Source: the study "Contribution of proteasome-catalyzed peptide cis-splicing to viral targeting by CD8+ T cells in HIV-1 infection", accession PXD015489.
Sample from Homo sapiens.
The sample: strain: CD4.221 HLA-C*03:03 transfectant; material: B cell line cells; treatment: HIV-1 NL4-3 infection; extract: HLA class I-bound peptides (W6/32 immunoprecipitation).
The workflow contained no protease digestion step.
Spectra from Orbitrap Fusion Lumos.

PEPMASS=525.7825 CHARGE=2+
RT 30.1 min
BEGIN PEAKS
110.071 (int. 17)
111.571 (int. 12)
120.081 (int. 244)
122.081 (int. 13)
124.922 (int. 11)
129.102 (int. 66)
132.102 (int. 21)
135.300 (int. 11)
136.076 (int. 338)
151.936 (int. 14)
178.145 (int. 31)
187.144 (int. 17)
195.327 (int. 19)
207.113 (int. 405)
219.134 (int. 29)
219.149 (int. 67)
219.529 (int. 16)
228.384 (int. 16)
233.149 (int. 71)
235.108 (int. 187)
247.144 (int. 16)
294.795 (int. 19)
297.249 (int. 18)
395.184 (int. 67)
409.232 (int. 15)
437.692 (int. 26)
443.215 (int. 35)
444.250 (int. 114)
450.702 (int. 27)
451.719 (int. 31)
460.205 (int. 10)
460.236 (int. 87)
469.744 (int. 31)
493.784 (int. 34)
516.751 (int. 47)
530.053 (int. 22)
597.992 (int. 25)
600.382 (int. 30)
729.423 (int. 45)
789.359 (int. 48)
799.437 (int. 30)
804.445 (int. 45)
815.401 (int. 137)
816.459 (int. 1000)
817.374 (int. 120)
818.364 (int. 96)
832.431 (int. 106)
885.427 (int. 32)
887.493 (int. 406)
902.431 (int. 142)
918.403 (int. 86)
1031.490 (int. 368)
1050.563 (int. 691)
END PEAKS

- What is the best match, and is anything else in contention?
  YASERPKSL (prob. 99%)

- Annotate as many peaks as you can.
  y1 = 132.10, immonium Y = 136.08, a2 = 207.11, y2 = 219.13, b2 = 235.11, y8++ = 444.25, b8-NH3++ = 451.72, b8++ = 460.24, y5 = 600.38, y6 = 729.42, y7-NH3 = 799.44, b7-NH3 = 815.40, y7 = 816.46, b7 = 832.43, y8 = 887.49, b8-NH3 = 902.43, p = 1050.56

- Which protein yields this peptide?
  Dapper homolog 3 (DACT3, Q96B18), residues 158 to 166.

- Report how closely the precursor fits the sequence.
  Calc. m/z 525.7826, error -0.1 ppm.

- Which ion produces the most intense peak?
  The peak at m/z 816.459 is the ion y7, which here means the last 7 residues (SERPKSL), charge 1+.

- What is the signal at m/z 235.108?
  m/z 235.108 is assigned as b2, that is, the first 2 residues (YA), charge 1+.